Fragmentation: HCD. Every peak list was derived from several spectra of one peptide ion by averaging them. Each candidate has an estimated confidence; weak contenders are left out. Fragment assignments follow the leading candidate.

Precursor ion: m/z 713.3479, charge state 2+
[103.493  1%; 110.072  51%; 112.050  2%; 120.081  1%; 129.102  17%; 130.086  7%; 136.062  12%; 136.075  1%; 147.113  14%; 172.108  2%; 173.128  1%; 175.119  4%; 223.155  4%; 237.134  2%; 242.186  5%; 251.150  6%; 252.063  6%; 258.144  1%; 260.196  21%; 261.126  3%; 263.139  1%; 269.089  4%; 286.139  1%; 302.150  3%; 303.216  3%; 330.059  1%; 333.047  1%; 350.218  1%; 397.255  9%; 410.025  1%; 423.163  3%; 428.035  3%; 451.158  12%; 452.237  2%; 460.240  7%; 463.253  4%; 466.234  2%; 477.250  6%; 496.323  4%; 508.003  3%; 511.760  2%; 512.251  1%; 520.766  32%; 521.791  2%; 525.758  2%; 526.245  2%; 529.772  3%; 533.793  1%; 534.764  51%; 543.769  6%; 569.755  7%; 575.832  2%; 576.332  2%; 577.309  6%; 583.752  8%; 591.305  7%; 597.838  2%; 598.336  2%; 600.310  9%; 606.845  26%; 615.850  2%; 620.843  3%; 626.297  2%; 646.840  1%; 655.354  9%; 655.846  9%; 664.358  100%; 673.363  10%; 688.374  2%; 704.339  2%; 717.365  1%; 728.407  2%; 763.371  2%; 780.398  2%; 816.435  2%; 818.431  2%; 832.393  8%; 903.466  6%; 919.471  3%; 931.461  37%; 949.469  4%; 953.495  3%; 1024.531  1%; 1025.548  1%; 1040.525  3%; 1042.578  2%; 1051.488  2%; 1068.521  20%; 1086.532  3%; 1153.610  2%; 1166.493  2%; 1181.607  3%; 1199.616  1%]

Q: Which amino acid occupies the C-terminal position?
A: K = lysine.

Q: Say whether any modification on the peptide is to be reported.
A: Yes, record phosphorylation on S8.

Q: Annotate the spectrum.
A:
m/z 110.072: H immonium
m/z 129.102: y1-H2O
m/z 130.086: y1-NH3
m/z 136.075: Y immonium
m/z 147.113: y1
m/z 223.155: HI-CO internal
m/z 237.134: VH internal
m/z 242.186: y2-H2O
m/z 251.150: HI internal
m/z 258.144: a3
m/z 260.196: y2
m/z 286.139: b3
m/z 350.218: VHI internal
m/z 397.255: y3
m/z 466.234: b9-H3PO4++
m/z 496.323: y4
m/z 521.791: y9-H3PO4++
m/z 534.764: b10-H3PO4++
m/z 583.752: b10++
m/z 591.305: b11-H3PO4++
m/z 600.310: b6
m/z 606.845: y11-H3PO4++
m/z 664.358: precursor-H3PO4++
m/z 704.339: precursor-H2O++
m/z 728.407: y6-H3PO4
m/z 763.371: b7
m/z 832.393: b8-H3PO4
m/z 931.461: b9-H3PO4
m/z 1042.578: y9-H3PO4
m/z 1068.521: b10-H3PO4
m/z 1166.493: b10
m/z 1181.607: b11-H3PO4

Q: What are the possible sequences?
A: {"DGLGTRYS[Phospho]VHIK": "near certain, 98%"}